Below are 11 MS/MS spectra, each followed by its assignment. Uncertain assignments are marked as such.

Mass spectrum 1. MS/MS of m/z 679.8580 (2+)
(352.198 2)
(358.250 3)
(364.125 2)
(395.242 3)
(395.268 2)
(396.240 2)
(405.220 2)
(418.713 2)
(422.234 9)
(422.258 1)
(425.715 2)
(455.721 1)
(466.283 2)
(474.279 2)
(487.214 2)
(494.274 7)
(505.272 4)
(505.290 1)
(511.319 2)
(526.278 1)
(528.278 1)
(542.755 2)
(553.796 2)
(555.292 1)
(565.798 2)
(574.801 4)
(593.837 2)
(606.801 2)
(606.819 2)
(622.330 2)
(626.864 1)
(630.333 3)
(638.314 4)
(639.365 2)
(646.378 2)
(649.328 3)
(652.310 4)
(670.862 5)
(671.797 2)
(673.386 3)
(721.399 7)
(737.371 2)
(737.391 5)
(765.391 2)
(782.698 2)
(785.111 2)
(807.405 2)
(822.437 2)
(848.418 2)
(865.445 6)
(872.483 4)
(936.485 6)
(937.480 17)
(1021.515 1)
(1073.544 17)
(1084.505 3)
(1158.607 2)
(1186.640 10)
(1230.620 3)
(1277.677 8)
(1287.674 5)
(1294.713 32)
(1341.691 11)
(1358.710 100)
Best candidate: ATLHAQVTDM[Oxidation]KK (99%)
Calculated mass: 1357.7024 Da | From protein: Myosin-9 (Myh9, Q8VDD5) | Termini: one end was not made by the enzyme | Stretches of unproven order: none
Assignments:
638.314,y5
737.391,y6
865.445,y7
936.485,y8
1073.544,y9
1186.640,y10
1287.674,y11
494.274,b5
622.330,b6
721.399,b7
822.437,b8
937.480,b9
1084.505,b10
542.755,b10(2+)
606.801,b11(2+)
673.386,y6-CH4SO
848.418,y7-NH3
872.483,y8-CH4SO
528.278,y9-H2O(2+)
405.220,b4-H2O
352.198,b7-H2O(2+)
670.862,p-H2O(2+)
1358.710,p

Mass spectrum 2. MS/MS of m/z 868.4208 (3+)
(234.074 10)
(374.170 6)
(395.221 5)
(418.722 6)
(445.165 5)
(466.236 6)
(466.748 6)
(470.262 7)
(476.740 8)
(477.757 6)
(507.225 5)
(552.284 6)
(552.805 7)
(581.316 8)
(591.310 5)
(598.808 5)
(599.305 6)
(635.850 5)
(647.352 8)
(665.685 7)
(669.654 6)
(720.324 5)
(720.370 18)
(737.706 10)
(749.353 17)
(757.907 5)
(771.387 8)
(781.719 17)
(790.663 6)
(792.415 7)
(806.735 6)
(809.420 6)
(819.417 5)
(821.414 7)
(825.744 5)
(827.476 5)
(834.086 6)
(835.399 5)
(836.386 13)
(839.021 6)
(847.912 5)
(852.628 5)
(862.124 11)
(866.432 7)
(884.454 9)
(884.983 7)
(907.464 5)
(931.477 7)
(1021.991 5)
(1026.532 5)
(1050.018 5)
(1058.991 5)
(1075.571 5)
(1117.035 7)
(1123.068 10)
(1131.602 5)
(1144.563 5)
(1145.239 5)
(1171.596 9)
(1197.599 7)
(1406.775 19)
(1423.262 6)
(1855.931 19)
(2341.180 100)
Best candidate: DFPFELSPEPPEGGPPGPW[Dioxidation]ILHR (35%)
Assignments:
552.805,y9(2+)
581.316,y10(2+)
884.454,y16(2+)
2341.180,y21
507.225,b4
749.353,b6
836.386,b7
418.722,y6-NH3(2+)

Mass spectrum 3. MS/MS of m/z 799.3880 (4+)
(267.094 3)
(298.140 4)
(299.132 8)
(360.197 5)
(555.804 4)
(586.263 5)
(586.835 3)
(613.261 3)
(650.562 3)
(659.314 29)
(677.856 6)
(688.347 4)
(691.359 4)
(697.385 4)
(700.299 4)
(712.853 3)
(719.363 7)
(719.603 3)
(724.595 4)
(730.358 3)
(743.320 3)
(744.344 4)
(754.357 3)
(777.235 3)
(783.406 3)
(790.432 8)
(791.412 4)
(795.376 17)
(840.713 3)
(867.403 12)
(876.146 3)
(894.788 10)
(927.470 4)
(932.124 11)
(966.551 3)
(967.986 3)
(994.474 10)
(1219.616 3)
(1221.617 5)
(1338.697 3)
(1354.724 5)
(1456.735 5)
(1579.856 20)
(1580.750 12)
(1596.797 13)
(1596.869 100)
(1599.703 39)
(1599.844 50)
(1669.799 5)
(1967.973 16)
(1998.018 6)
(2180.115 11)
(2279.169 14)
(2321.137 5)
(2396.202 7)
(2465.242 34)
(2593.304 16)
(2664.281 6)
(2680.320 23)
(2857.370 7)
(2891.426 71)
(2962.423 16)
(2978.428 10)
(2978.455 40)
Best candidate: SESPNSQADVGRPLSGSGIAAFAQAHPSN[Deamidated]GQR (85%)
Calculated mass: 3193.5137 Da | From protein: Serine/threonine-protein kinase LATS1 (Lats1, Q8BYR2) | Stretches of unproven order: S1-E2, A8-D9, G11-S17, G18-Q24, A25-H26, P27-N29, G30-R32
Assignments:
360.197,y3
659.314,y6
867.403,y8
2180.115,y22
2279.169,y23
2465.242,y25
2593.304,y26
2680.320,y27
932.124,y28(3+)
2891.426,y29
2978.455,y30
1669.799,b17
754.357,b15-H2O(2+)
613.261,int PNSQAD

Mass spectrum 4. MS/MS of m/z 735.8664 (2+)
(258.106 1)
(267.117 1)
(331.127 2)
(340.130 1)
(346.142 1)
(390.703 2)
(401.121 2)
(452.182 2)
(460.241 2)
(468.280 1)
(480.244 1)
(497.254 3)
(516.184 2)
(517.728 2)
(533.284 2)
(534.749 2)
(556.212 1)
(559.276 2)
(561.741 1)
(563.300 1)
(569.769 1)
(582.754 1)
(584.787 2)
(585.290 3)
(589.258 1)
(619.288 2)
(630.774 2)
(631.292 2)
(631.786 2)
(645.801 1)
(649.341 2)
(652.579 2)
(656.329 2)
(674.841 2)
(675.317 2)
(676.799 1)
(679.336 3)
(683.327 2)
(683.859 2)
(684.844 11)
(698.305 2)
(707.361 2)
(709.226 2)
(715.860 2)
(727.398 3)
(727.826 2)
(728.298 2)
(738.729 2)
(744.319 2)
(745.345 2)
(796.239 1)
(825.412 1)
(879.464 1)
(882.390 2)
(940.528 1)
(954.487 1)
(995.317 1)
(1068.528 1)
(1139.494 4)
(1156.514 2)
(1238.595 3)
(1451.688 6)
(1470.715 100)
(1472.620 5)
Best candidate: no confident match

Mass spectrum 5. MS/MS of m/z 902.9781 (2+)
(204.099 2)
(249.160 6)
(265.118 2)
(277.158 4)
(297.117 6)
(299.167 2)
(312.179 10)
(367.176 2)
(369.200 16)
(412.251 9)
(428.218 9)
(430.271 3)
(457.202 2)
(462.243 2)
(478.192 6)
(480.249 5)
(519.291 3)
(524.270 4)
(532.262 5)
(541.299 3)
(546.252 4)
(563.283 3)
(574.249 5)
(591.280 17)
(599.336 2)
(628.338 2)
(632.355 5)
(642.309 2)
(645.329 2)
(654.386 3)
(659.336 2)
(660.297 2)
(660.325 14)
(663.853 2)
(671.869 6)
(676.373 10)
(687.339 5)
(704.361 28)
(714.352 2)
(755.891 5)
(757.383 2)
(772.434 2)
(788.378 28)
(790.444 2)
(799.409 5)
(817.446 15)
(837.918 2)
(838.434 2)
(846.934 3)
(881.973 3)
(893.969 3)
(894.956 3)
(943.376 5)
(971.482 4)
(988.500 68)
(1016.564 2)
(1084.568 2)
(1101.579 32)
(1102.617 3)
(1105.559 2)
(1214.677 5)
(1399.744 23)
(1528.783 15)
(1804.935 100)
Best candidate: IYEGQLISIQQYGHR (99%)
Calculated mass: 1803.9268 Da | From protein: Fibronectin (Fn1, P11276) | Termini: one end was not made by the enzyme | Stretches of unproven order: I1-Y2, S8-I9, H14-R15
Assignments:
312.179,y2
369.200,y3
532.262,y4
660.325,y5
788.378,y6
988.500,y8
1101.579,y9
1214.677,y10
671.869,y11(2+)
1399.744,y12
1528.783,y13
277.158,b2
591.280,b5
704.361,b6
817.446,b7
971.482,y8-NH3
1084.568,y9-NH3
755.891,y13-H2O(2+)
837.918,y14-NH3(2+)
574.249,b5-NH3
687.339,b6-NH3
249.160,a2
563.283,a5
676.373,a6
893.969,p-H2O(2+)
1804.935,p
428.218,int EGQL
478.192,int YEGQ

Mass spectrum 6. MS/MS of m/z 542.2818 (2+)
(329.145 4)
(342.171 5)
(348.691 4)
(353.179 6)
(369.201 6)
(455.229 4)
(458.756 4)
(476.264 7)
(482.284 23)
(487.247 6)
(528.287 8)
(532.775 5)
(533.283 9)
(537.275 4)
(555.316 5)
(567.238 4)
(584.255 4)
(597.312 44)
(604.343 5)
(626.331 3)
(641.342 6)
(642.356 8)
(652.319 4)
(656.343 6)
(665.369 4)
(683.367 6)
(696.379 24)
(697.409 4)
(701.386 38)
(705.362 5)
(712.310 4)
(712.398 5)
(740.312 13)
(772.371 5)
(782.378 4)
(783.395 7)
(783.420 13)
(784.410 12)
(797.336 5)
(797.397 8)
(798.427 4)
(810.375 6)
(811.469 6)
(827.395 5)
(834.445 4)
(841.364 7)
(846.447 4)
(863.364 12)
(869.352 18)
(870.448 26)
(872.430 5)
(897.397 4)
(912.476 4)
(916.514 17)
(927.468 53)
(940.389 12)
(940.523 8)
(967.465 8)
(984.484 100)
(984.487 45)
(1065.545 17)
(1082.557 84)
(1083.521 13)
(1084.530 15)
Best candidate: VGGSSVDLH[Carbamidomethyl]R (75%)
Assignments:
369.201,y2
482.284,y3
597.312,y4
696.379,y5
348.691,y5(2+)
783.420,y6
870.448,y7
927.468,y8
984.487,y9
487.247,b6
455.229,b9(2+)
967.465,y9-NH3
533.283,p-H2O(2+)

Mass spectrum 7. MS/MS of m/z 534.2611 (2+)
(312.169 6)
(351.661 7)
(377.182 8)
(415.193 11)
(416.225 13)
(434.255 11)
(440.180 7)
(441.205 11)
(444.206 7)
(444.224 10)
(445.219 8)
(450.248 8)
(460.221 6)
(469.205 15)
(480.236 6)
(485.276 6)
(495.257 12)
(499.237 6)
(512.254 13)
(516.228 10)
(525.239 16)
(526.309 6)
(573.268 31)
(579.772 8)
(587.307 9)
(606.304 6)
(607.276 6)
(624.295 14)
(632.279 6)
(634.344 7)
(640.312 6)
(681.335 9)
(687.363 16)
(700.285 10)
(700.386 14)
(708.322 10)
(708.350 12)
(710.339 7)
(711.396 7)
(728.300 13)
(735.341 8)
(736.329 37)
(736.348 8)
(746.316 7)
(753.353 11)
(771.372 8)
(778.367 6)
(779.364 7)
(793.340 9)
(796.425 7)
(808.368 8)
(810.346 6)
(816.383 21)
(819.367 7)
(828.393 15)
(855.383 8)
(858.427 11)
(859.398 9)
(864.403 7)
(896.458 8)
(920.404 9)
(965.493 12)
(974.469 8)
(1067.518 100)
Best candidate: S[Dehydrated]AVGFEYQGK (85%)
Calculated mass: 1066.5084 Da | From protein: Src substrate cortactin (Cttn, Q60598) | Stretches of unproven order: S1-V3, G9-K10
Assignments:
495.257,y4
624.295,y5
771.372,y6
828.393,y7
444.224,b5
573.268,b6
736.329,b7
864.403,b8
607.276,y5-NH3
753.353,y6-H2O
377.182,y6-H2O(2+)
1067.518,p
440.180,int FEY

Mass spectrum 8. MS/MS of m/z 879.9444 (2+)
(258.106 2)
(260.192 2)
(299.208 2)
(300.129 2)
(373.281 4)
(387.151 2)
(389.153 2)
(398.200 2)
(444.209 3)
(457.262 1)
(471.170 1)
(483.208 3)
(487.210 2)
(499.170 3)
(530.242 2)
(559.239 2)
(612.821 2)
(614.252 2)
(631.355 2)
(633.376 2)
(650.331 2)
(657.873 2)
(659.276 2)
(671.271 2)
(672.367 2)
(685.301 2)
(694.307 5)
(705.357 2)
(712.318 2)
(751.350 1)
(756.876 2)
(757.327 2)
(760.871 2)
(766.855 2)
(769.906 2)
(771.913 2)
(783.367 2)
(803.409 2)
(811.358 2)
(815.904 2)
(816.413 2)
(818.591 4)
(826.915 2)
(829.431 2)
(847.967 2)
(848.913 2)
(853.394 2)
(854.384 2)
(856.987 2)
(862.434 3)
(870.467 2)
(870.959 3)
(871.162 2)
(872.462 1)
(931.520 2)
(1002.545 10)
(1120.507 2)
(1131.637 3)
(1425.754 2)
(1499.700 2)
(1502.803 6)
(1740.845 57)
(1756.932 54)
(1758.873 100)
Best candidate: QEEELQAKD[Carbamidomethyl]EELLK (25%); QEEELQAKDE[Carbamidomethyl]ELLK (5%); QEEELQAKDEE[Carbamidomethyl]LLK (5%)
These differ only in where the modification sits.
Assignments (top candidate):
260.192,y2
373.281,y3
631.355,y5
803.409,y6
931.520,y7
1002.545,y8
815.904,y13(2+)
258.106,b2
387.151,b3
757.327,b6
1499.700,b12
457.262,y7-H2O(2+)
499.170,b4-NH3
811.358,b7-NH3
685.301,b11-NH3(2+)
1758.873,p
816.413,y13(2+) iso1

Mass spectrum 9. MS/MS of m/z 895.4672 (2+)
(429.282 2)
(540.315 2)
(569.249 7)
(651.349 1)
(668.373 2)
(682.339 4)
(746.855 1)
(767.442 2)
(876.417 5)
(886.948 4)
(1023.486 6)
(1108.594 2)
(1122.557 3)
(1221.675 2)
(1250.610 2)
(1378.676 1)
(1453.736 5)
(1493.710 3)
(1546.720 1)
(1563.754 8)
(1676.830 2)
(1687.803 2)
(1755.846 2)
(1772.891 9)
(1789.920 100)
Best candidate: LLANQQVFH[Carbamidomethyl]ISC[Carbamidomethyl]FR (90%)
Calculated mass: 1788.9094 Da | From protein: LIM domain and actin-binding protein 1 (Lima1, Q9ERG0) | Stretches of unproven order: S11-R14
Assignments:
569.249,y4
682.339,y5
876.417,y6
1023.486,y7
1122.557,y8
1250.610,y9
1378.676,y10
746.855,y11(2+)
1563.754,y12
1676.830,y13
540.315,b5
668.373,b6
767.442,b7
1108.594,b9
1221.675,b10
1546.720,y12-NH3
651.349,b6-NH3
886.948,p-NH3(2+)
1789.920,p

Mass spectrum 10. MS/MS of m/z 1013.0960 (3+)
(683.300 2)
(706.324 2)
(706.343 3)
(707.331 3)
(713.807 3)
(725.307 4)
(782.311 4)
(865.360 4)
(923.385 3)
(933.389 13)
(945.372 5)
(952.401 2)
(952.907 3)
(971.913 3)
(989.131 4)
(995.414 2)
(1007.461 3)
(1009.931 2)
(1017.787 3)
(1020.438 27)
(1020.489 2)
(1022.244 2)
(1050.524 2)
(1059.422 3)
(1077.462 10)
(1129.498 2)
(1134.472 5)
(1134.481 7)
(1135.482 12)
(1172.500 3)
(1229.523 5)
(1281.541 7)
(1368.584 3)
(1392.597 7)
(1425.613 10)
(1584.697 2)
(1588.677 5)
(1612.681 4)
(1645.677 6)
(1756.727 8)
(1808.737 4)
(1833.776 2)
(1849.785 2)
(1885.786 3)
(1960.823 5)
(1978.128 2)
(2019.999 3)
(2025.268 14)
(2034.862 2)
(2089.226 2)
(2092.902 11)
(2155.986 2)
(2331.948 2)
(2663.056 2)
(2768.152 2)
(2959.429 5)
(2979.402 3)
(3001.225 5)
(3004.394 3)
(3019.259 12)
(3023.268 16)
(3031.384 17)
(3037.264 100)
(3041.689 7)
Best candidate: SH[Carbamidomethyl]YSSYYGGLGYGYGSFGGPGC[Carbamidomethyl]GC[Carbamidomethyl]NSIR (45%); [Carbamidomethyl]-SHYSSYYGGLGYGYGSFGGPGC[Carbamidomethyl]GC[Carbamidomethyl]NSIR (20%)
These differ only in where the modification sits.
Assignments (top candidate):
706.324,y6
923.385,y8
1020.438,y9
1077.462,y10
1134.481,y11
1281.541,y12
1368.584,y13
1425.613,y14
1588.677,y15
1645.677,y16
1808.737,y17
933.389,y18(2+)
2092.902,y21
782.311,b6
945.372,b7
1059.422,b9
1172.500,b10
1229.523,b11
1392.597,b12
725.307,b13(2+)
1612.681,b14
1756.727,b16
952.401,b17(2+)
1960.823,b18
2331.948,b22
2663.056,b25
1009.931,y20-NH3(2+)
1885.786,b17-H2O
971.913,b18-H2O(2+)
3037.264,p
952.907,b17(2+) iso1

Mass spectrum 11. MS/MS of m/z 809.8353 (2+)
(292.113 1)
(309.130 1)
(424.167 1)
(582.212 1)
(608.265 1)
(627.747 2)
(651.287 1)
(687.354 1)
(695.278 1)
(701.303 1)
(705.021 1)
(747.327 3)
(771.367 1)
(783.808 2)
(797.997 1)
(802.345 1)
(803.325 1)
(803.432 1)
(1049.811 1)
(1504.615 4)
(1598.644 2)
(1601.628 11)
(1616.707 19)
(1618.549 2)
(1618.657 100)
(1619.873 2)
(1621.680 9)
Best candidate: NH[Carbamidomethyl]DEESLEC[Carbamidomethyl]LC[Carbamidomethyl]R (35%)
Assignments:
608.265,y4
1504.615,y11
309.130,b2
1618.657,p

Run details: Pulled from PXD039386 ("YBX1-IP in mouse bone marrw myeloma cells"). The sample was sourced from Mus musculus. Proteins interacting with YBX1 were immunoprecipitated from total lysate of mouse bone marrow myeloma cells using a YBX1 antibody and identified by mass spectrometry. Recorded for this sample: material: bone marrow myeloma cells; treatment: immunoprecipitation with anti-YBX1 antibody; extract: YBX1 immunoprecipitate, in-gel trypsin digest. Enzyme: trypsin. The instrument was Q Exactive HF, and the fragmentation method was CID.